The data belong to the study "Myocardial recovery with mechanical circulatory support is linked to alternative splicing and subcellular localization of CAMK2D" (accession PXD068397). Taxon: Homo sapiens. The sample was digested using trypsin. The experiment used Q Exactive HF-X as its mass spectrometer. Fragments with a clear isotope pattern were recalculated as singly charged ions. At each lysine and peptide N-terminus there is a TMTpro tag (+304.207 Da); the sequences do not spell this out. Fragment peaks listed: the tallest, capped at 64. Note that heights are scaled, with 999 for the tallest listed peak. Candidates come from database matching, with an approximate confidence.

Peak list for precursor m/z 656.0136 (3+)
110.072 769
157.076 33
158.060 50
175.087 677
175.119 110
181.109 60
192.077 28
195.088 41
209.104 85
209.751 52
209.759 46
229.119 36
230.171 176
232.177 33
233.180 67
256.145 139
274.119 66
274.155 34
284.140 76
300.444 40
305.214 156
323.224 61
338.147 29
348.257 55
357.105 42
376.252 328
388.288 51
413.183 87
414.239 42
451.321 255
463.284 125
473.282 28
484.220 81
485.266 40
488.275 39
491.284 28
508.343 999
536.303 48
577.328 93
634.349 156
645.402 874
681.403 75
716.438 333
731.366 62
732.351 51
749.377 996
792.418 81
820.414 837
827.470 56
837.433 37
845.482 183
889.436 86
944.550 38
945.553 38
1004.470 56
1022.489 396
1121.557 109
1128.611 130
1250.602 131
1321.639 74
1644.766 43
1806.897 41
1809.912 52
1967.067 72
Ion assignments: [(110.07, "imm H"), (181.11, "internal-AH-CO"), (195.09, "internal-HG"), (209.10, "internal-AH"), (229.12, "internal-VE"), (274.12, "internal-AW(ox)"), (305.21, "tag ion"), (338.15, "internal-EAH"), (348.26, "a1"), (376.25, "b1"), (414.24, "y5-H2O 2+"), (451.32, "y1"), (463.28, "b2"), (508.34, "y2"), (577.33, "b3"), (634.35, "b4"), (645.40, "y3"), (716.44, "y4"), (731.37, "b5-H2O"), (732.35, "b5-NH3"), (749.38, "b5"), (792.42, "a6"), (820.41, "b6"), (827.47, "y5-H2O"), (845.48, "y5"), (944.55, "y6"), (945.55, "y6 M+1"), (1004.47, "b7-H2O"), (1022.49, "b7"), (1121.56, "b8"), (1128.61, "y7-H2O"), (1250.60, "b9"), (1321.64, "b10")]
ID: ASNGDAW(ox)VEAHGK (confidence 0.90)
Chemical formula: C73[13C]14H134N20[15N]4O27 | Matched intensity: 76% | Bonds covered: 12 of 12 | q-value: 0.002 | Source protein: Stress-70 protein, mitochondrial (HSPA9, P38646) | Species: Homo sapiens | Measured neutral mass: 1965.019 Da